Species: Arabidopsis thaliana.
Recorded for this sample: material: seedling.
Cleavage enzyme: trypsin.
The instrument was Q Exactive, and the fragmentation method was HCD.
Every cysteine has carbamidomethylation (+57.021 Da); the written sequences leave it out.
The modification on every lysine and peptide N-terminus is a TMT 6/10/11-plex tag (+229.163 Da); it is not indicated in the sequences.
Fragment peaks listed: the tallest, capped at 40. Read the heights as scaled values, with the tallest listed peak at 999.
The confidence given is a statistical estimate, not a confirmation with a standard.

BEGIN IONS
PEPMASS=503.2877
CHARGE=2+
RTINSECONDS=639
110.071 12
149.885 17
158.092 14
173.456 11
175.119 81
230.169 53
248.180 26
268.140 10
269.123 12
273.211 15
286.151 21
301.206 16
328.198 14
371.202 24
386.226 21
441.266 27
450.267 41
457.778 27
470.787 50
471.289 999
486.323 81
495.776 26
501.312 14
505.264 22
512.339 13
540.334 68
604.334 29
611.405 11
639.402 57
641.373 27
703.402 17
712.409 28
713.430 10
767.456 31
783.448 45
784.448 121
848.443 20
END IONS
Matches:
1) AGM[+15.9949]VVQR, strong, 90%
Formula: C39[13C]4H77N12[15N]O12S; Theoretical neutral mass: 1004.5640 Da; Protein: Mitochondrial outer membrane protein porin 4 (VDAC4, Q9FKM2); Species: Arabidopsis thaliana; Stretches of unproven order: G2-M3
Fragment ions: 158.092: y1-NH3, 175.119: y1, 230.169: tag ion, 273.211: a1, 286.151: y2-NH3, 301.206: b1, 441.266: b3-CH4SO, 471.289: parent-CH4SO++, 501.312: y4, 505.264: b3, 540.334: b4-CH4SO, 604.334: b4, 639.402: b5-CH4SO, 641.373: y6-CH4SO, 703.402: b5, 767.456: b6-CH4SO